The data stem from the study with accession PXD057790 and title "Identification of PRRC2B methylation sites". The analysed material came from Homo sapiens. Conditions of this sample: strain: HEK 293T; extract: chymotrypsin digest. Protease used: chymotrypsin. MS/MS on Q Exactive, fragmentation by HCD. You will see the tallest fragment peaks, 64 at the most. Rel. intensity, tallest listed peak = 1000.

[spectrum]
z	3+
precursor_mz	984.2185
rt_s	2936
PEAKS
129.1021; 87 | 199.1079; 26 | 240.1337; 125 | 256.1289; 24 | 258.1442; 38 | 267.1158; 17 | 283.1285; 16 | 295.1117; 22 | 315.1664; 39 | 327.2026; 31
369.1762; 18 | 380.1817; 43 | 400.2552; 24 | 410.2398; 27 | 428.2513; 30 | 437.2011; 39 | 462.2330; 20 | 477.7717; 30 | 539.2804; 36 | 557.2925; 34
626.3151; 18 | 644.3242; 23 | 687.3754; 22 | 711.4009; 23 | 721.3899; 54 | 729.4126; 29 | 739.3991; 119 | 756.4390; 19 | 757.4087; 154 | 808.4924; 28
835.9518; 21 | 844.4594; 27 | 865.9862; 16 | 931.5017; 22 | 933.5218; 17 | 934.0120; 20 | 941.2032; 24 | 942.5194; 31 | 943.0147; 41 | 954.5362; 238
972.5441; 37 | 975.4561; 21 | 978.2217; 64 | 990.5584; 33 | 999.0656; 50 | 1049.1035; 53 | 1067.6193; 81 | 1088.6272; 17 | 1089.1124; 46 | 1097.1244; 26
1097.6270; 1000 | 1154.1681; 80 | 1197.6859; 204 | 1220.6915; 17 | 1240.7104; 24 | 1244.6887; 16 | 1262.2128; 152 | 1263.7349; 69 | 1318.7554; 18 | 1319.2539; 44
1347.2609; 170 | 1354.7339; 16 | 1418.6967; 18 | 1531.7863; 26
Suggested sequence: EKGLESLPPLRPQQNPVLPVAGERNVL
ID confidence: 99%
Precursor mass error: -2.1 ppm
Intensity explained: 84%
Bonds covered: 14 of 26
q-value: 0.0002
Protein's organism: Homo sapiens
Observed mass: 2949.634 Da
Residues the ladder does not order: P9-R11, P12-N15, P16-V17, P19-V20, G22-L27
Fragment annotation:
* 240.1337 = b2-H2O
* 258.1442 = b2
* 315.1664 = b3
* 327.2026 = y3-H2O
* 400.2552 = a4
* 410.2398 = b4-H2O
* 428.2513 = b4
* 477.7717 = y9^2
* 539.2804 = b5-H2O
* 557.2925 = b5
* 626.3151 = b6-H2O
* 644.3242 = b6
* 687.3754 = y6
* 729.4126 = a7
* 739.3991 = b7-H2O
* 757.4087 = b7
* 835.9518 = b15-NH3^2
* 844.4594 = b15^2
* 865.9862 = y16^2
* 934.0120 = b17-NH3^2
* 941.2032 = y26^3
* 942.5194 = b17^2
* 943.0147 = b17^2 iso1
* 954.5362 = y9
* 978.2217 = p-H2O^3
* 990.5584 = b18-NH3^2
* 999.0656 = b18^2
* 1049.1035 = y19^2
* 1067.6193 = y10
* 1089.1124 = y20-NH3^2
* 1097.1244 = b20^2
* 1097.6270 = y20^2
* 1154.1681 = y21^2
* 1197.6859 = y22^2
* 1220.6915 = b11
* 1262.2128 = y23^2
* 1263.7349 = y12
* 1318.7554 = y24^2
* 1319.2539 = y24^2 iso1
* 1347.2609 = y25^2